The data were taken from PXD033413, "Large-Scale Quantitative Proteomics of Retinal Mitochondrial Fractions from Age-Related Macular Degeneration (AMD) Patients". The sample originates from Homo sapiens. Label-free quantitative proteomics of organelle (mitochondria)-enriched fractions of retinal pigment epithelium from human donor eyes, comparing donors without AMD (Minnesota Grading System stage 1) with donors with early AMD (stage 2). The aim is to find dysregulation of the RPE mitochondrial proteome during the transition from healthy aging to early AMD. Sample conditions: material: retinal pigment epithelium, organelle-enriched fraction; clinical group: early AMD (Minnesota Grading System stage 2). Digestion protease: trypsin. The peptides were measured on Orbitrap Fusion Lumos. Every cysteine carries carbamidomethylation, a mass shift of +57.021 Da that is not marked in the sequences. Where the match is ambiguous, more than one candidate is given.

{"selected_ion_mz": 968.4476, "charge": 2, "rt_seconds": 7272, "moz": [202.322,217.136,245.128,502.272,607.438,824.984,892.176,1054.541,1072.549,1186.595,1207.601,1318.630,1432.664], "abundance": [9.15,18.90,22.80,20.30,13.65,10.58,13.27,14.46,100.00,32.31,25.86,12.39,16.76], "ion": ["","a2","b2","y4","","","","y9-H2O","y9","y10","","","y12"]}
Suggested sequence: MLQMDMNPSSWLAQQR
Confidence: probable
Also possible: -
Elemental formula: C81H130N24O25S3; Monoisotopic mass: 1934.8801 Da; Error: +0.3 ppm; Matched intensity: 73%; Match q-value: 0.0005; Source protein: Guanylyl cyclase-activating protein 2 (GUCA1B, Q9UMX6); Measured neutral mass: 1934.881 Da